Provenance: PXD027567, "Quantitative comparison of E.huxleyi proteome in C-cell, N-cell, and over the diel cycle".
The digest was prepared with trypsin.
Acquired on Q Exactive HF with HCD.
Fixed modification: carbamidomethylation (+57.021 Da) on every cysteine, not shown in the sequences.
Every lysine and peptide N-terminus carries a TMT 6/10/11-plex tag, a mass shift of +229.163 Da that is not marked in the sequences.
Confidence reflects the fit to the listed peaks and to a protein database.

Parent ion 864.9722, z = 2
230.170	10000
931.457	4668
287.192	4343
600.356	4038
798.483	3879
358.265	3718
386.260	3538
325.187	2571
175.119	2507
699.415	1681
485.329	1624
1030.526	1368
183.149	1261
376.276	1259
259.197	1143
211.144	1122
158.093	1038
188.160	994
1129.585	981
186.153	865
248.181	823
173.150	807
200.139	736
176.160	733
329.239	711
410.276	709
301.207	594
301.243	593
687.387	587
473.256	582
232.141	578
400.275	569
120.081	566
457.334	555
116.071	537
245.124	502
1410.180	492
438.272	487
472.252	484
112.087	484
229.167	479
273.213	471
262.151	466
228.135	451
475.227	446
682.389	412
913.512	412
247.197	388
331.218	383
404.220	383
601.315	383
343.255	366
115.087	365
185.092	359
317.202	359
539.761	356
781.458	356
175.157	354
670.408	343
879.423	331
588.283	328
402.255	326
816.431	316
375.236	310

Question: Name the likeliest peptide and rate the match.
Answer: GVVDSEDVPLNISR
Probability correct: 0.99

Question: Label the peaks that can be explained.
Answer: 112.087: Imm-R-NH3, 158.093: y1-NH3, 175.119: y1, 183.149: PL-CO internal, 200.139: LN-CO internal, 211.144: PL internal, 228.135: LN internal, 230.170: whole tag, 245.124: y2-NH3, 259.197: a1, 262.151: y2, 287.192: b1, 325.187: PLN internal, 358.265: a2, 375.236: y3, 386.260: b2, 438.272: PLNI internal, 457.334: a3, 472.252: y4-NH3, 485.329: b3, 600.356: b4, 682.389: y6-NH3, 687.387: b5, 699.415: y6, 781.458: y7-NH3, 798.483: y7, 816.431: b6, 913.512: y8, 931.457: b7, 1030.526: b8, 1129.585: y10

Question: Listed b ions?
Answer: b1, b2, b3, b4, b5, b6, b7 and b8.

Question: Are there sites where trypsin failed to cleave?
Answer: Count: 0.